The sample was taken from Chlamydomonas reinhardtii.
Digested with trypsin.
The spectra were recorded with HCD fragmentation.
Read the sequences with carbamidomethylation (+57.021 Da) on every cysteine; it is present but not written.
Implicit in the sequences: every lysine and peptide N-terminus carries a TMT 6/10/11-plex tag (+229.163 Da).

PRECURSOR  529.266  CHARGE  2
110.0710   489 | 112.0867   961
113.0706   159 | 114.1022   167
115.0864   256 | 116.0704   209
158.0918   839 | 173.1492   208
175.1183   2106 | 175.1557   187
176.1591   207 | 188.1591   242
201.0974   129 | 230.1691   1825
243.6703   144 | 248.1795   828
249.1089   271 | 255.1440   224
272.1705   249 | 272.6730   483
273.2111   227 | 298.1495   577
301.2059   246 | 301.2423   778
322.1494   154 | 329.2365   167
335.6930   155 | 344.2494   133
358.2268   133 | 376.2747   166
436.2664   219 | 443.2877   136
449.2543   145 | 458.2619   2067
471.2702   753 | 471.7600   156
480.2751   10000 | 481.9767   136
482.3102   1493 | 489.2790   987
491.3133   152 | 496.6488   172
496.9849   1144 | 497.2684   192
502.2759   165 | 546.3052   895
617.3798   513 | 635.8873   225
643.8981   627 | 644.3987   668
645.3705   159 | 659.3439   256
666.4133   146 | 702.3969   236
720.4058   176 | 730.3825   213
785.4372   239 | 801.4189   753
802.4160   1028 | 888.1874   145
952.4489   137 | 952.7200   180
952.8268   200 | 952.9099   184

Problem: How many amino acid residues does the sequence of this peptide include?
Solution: 8 amino acid residues.

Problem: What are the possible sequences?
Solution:
  AGTSVGT[+79.9663]R 95%

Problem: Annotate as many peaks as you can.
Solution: 112.0867 (imm(R-NH3)), 158.0918 (y1-NH3), 175.1183 (y1), 230.1691 (whole tag), 273.2111 (a1), 301.2059 (b1), 358.2268 (b2), 480.2751 (p-H3PO4++), 546.3052 (b4), 617.3798 (a5), 645.3705 (b5), 659.3439 (y7-H3PO4), 702.3969 (b6), 785.4372 (b7-H3PO4)

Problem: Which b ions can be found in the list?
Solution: b1, b2, b4, b5 and b6.

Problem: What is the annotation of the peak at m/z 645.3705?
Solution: m/z 645.3705 is due to b5, that is, the first 5 residues (AGTSV), charge 1+.